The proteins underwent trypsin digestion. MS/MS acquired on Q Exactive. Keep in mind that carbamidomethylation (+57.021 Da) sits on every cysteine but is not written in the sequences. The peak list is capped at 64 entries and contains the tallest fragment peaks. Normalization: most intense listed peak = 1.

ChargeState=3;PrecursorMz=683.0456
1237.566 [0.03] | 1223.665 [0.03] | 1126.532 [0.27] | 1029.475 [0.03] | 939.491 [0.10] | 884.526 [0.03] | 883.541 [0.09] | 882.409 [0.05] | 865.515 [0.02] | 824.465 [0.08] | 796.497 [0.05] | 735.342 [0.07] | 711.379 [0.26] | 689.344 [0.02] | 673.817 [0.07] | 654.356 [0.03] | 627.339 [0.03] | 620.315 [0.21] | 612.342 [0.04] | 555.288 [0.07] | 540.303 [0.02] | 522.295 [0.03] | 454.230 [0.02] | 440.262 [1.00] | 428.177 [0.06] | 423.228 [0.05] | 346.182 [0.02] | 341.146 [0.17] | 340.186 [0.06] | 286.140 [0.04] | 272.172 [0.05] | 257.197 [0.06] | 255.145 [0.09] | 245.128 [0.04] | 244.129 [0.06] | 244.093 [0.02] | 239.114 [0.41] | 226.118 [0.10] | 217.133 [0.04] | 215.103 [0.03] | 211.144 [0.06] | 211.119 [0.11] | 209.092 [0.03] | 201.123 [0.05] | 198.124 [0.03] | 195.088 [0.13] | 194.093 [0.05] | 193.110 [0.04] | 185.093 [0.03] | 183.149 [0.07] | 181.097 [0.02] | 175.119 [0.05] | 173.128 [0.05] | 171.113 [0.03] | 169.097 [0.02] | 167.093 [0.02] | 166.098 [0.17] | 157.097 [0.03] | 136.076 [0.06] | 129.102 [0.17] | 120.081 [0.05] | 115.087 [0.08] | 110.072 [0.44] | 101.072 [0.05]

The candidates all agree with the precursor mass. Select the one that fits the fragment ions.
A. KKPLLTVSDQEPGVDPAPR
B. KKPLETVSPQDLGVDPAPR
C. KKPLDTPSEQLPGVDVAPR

B
Matching b and y ions: 8 for A, 13 for B and 4 for C.

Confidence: firm
Identified fragments: 175.12 [y1]; 272.17 [y2]; 440.26 [y4]; 555.29 [y5]; 654.36 [y6]; 711.38 [y7]; 824.47 [y8]; 939.49 [y9]; 257.20 [b2]; 129.10 [b2^2]; 796.50 [b7]; 1223.67 [b11]; 612.34 [b11^2]; 255.15 [y2-NH3]; 865.52 [b8-H2O]; 286.14 [internal DLG]; 340.19 [internal PLE]; 341.15 [internal PQD]; 428.18 [internal SPQD]; 454.23 [internal PQDL]; 540.30 [internal PLETV]; 627.34 [internal PLETVS]; 101.07 [Imm-Q]